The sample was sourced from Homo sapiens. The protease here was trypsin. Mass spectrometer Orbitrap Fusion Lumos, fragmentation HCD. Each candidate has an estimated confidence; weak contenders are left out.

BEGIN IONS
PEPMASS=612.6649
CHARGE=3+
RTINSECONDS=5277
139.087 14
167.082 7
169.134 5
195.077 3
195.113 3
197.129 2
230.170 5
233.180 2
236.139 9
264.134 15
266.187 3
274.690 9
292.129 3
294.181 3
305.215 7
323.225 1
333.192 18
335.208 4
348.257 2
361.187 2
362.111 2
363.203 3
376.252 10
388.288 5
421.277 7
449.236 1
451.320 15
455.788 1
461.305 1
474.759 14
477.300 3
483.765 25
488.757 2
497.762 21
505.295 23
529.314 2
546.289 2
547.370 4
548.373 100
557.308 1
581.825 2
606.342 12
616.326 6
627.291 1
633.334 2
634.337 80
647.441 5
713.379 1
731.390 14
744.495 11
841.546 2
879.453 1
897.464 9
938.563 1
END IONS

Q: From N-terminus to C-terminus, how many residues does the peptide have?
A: 11 residues in total.

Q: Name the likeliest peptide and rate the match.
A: [TMTpro]-AEEPPS[Phospho]PPVPK[TMTpro] 99%

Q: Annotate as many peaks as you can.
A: 548.373: y2, 634.337: b3, 505.295: b2, 451.320: y1, 731.390: b4, 606.342: a3, 744.495: y4, 376.252: b1, 274.690: y2++, 897.464: b6-H3PO4, 421.277: y5++, 305.215: tag ion, 616.326: b3-H2O, 647.441: y3, 169.134: int PV-CO, 477.300: a2, 294.181: int PPV, 195.113: int PP, 362.111: int PPS[Phospho], 348.257: a1, 197.129: int PV, 841.546: y5, 713.379: b4-H2O, 455.788: y6-H3PO4++